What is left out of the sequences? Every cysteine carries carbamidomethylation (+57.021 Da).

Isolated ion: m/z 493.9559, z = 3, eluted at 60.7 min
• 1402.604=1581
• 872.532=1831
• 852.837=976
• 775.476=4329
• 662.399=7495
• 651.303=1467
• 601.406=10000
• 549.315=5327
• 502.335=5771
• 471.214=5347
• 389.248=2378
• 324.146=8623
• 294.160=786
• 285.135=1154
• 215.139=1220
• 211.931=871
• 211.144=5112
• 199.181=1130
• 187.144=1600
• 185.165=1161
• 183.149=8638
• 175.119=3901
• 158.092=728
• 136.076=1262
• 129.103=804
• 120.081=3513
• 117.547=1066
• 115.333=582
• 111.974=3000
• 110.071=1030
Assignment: WHFPTPIVITIR
Probability correct: 99%
PTMs: none; Molecular formula: C73H110N18O15; Intensity explained: 65%; Bonds covered: 6 of 11; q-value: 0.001
Peak annotations: immonium H (110.071) | immonium F (120.081) | y1-NH3 (158.092) | y1 (175.119) | internal-PI-CO (183.149) | internal-IT-CO (187.144) | internal-PI (211.144) | internal-IT (215.139) | internal-HF (285.135) | b2 (324.146) | y3 (389.248) | b3 (471.214) | y4 (502.335) | y5 (601.406) | b5-H2O (651.303)

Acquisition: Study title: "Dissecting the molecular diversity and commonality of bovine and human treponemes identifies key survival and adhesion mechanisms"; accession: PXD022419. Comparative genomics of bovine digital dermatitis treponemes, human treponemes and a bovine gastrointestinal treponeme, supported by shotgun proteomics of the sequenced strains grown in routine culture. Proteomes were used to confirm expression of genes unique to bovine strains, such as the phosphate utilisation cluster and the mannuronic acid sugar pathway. Digestion protease: trypsin. Acquisition was done on Q Exactive.